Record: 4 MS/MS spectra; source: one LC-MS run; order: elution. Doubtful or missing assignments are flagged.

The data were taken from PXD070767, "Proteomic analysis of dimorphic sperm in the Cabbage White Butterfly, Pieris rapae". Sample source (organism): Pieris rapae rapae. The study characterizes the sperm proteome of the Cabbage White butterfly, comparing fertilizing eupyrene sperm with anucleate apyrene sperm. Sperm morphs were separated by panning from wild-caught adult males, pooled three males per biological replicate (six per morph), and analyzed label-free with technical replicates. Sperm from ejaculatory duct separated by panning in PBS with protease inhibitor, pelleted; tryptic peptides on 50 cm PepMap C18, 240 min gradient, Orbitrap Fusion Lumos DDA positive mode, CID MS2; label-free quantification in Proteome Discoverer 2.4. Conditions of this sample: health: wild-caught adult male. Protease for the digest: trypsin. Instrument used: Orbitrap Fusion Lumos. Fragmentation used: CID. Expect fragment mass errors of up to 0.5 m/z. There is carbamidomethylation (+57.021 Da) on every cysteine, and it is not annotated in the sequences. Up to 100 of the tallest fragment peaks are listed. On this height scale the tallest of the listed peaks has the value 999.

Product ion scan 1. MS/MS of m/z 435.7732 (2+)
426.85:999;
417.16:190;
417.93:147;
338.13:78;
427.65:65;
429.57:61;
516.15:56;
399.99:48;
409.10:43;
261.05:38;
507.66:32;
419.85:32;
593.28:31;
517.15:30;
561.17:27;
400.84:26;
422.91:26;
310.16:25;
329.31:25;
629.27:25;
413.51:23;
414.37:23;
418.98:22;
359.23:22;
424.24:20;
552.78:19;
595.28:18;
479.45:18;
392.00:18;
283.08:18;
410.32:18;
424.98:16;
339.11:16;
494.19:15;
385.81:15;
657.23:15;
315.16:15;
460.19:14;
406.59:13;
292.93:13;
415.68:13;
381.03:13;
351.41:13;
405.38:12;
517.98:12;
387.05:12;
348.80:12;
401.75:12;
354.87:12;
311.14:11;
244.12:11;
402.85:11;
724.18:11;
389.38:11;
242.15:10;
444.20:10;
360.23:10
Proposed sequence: QLIVGVNK [favoured]
Fragment assignments:
y2	261.05
y4	417.16
y5	516.15
y6	629.27
b3-NH3	338.13
b6-NH3	593.28
p-H2O 2+	426.85

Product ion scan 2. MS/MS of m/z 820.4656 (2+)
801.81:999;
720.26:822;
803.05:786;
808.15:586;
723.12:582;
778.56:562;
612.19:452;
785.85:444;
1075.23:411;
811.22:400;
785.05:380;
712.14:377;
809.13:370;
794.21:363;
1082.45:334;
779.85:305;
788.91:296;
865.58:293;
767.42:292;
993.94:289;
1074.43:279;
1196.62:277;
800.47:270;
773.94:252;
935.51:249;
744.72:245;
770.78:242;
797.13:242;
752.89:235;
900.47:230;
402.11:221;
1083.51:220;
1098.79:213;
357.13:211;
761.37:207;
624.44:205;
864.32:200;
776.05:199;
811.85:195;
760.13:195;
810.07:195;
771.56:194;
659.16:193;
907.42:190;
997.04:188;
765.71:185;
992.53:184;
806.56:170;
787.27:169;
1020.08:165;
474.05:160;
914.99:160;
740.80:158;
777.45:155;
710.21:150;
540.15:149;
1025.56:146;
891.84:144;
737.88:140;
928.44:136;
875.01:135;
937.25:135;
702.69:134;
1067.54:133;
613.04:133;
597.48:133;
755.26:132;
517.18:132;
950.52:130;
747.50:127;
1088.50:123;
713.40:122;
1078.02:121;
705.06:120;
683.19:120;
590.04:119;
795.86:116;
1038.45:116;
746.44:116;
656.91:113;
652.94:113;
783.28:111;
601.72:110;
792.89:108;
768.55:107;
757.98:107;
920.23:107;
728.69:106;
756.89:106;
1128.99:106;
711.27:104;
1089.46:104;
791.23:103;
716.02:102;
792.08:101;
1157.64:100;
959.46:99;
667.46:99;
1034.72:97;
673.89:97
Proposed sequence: TVSGVNGPLVILDEVK [outside chance]
Fragment assignments:
y8	928.44
y9	1025.56
y10	1082.45
y11	1196.62
y14 2+	720.26
b8	712.14
b6-H2O	540.15
p-H2O 2+	811.22
y10 isotope	1083.51

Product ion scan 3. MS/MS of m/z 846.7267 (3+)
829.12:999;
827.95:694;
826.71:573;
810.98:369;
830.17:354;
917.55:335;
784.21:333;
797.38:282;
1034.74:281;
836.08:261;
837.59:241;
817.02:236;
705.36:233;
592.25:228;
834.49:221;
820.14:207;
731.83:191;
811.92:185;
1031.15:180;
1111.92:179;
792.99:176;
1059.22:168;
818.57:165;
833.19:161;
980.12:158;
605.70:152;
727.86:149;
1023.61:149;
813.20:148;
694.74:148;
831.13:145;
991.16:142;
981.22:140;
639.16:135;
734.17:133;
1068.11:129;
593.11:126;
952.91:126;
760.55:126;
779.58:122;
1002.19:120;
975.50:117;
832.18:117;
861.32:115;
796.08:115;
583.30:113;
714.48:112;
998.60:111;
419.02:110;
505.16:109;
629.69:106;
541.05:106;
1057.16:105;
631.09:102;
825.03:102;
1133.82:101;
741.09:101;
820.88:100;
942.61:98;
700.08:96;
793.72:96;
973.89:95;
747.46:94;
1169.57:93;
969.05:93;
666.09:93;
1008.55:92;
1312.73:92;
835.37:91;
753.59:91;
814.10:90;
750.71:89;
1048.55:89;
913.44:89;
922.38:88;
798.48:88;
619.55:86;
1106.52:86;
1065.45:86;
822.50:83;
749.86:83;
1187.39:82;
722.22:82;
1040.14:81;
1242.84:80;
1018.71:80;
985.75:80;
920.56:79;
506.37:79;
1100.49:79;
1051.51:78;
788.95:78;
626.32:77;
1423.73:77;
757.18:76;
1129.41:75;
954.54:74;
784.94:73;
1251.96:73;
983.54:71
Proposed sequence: AETSDVANAILDGADCVMLSGETAK [favoured]
Fragment assignments:
y5	505.16
y6	592.25
y7	705.36
y15 2+	784.21
y23 2+	1169.57
b15 2+	722.22
b18 2+	917.55
b19 2+	973.89
b10-H2O	954.54

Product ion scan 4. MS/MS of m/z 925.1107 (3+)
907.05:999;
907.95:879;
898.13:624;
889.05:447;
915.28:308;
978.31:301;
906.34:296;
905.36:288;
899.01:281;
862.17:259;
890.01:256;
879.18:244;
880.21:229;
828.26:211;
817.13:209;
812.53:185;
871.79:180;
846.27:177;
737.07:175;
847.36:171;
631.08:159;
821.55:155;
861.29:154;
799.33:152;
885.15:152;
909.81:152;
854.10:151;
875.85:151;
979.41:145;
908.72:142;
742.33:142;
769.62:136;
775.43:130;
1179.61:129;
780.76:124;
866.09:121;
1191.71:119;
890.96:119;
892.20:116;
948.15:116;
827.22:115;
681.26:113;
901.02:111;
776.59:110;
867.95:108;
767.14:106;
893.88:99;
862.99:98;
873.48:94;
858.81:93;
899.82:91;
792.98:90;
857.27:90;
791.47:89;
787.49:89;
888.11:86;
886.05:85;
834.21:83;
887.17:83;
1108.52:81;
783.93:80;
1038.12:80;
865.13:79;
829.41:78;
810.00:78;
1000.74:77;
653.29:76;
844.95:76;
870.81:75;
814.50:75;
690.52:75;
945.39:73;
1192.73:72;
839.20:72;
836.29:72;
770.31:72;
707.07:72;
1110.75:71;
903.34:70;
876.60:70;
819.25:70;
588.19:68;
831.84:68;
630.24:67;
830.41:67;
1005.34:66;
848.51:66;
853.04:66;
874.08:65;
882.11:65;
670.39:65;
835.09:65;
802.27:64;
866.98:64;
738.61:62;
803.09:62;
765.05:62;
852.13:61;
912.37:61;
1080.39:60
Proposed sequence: DQFPEVYVPTVFENYVADIEVDGK [favoured]
Fragment assignments:
y7	775.43
y8	846.27
y9	945.39
y10	1108.52
y14 2+	799.33
y16 2+	898.13
y17 2+	948.15
b7	879.18
b8	978.31
b15 2+	915.28
b7-H2O	861.29
b8 isotope	979.41